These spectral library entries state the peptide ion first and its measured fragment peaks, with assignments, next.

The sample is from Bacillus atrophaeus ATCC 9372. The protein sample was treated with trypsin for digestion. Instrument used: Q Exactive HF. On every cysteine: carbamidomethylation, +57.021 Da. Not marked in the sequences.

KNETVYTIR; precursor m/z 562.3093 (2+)
82.485 8
84.081 100 "Imm-K-NH3"
86.097 14 "Imm-L/I"
95.946 9
101.108 13 "a1"
101.192 9
129.102 94
173.128 20
175.118 22 "y1"
198.124 12
217.849 10
219.889 10
226.118 40 "b2-NH3"
257.160 9
462.765 27
552.312 19 "y4"
553.793 21 "parent-NH3++"
651.378 17 "y5"
699.413 35
752.426 32 "y6"
881.470 36 "y7"
924.529 12
995.515 76 "y8"
1006.482 12
Probability correct: 99%

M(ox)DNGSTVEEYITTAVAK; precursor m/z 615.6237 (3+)
129.102 67 "y1-H2O"
130.086 16 "y1-NH3"
136.075 100 "Imm-Y"
147.112 26 "y1"
175.119 20
199.108 31
215.139 21 "int IT"
218.150 23 "y2"
224.556 12
227.102 40
243.133 25
284.198 20
303.473 24
357.069 15
372.175 35
417.717 15
434.134 15 "b4"
489.305 35 "y5"
552.256 14
562.205 14
590.356 64 "y6"
594.958 29
622.217 18 "b6"
703.434 45 "y7"
770.443 46
771.459 22
833.429 19
834.413 65
866.498 33 "y8"
Probability correct: 99%

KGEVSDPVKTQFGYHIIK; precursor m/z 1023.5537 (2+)
149.538 10
193.971 12
521.962 13
593.314 12
616.296 100 "b6"
617.291 17
808.137 14
812.411 14 "b8"
837.413 32 "b15++"
879.956 19
893.963 73 "b16++"
950.486 45 "b17++"
951.003 38 "y17-NH3++"
1014.528 26 "parent-H2O++"
1015.044 22 "parent-NH3++"
1106.605 14 "y9"
1144.300 13
1316.670 13 "b12"
1430.804 56 "y12"
1536.747 19 "b14"
1632.893 17 "y14"
Probability correct: 99%

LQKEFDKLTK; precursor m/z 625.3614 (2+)
129.102 82 "y1-H2O"
130.086 15 "y1-NH3"
131.118 64
147.112 31 "y1"
225.123 26 "b2-NH3"
239.091 14
240.133 27
242.149 84 "b2"
246.739 12
248.158 26 "y2"
377.046 14
489.338 30 "y4"
499.285 16 "b4"
504.786 44 "y8++"
559.812 28 "y9-H2O++"
560.305 35 "y9-NH3++"
568.813 18 "y9++"
607.838 32
616.354 23 "parent-H2O++"
751.433 23 "y6"
761.411 16
862.453 33 "y7-H2O"
880.470 48 "y7"
1008.569 100 "y8"
1188.633 14
Probability correct: 99%